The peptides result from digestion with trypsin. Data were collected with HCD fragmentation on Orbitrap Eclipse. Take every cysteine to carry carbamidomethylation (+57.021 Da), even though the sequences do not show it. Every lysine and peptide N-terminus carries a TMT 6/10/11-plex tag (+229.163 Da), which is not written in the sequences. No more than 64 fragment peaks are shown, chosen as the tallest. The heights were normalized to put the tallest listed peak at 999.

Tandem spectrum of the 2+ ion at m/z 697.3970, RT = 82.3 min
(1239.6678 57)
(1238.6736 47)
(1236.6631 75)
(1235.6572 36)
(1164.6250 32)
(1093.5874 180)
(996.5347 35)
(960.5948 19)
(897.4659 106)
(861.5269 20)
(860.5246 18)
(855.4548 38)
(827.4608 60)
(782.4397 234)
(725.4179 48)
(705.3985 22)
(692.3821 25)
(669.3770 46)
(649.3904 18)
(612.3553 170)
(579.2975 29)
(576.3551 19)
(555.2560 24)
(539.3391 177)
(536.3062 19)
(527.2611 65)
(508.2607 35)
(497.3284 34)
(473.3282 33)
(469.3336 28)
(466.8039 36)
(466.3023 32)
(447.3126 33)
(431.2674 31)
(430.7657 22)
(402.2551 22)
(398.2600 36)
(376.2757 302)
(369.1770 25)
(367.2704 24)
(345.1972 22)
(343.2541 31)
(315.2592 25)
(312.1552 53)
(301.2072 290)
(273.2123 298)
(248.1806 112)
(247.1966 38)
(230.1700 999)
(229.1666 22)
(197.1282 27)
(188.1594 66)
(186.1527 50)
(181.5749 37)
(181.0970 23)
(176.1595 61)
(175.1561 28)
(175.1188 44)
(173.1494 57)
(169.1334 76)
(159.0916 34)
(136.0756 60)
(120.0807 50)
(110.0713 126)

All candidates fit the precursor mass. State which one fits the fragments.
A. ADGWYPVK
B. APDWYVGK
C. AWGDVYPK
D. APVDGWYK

D, i.e. APVDGWYK. Ion types: b and y; matched: 3 for A, 5 for B, 4 for C and 13 for D.

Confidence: near certain, 99%
Peak annotations: 136.0756: immonium Y, 159.0916: immonium W, 169.1334: int(PV-CO), 197.1282: int(PV), 230.1700: whole tag, 273.2123: a1, 301.2072: b1, 312.1552: int(PVD), 369.1770: int(PVDG), 376.2757: y1, 398.2600: b2, 469.3336: a3, 497.3284: b3, 539.3391: y2, 555.2560: int(PVDGW), 612.3553: b4, 669.3770: b5, 725.4179: y3, 782.4397: y4, 827.4608: a6, 855.4548: b6, 897.4659: y5, 996.5347: y6, 1093.5874: y7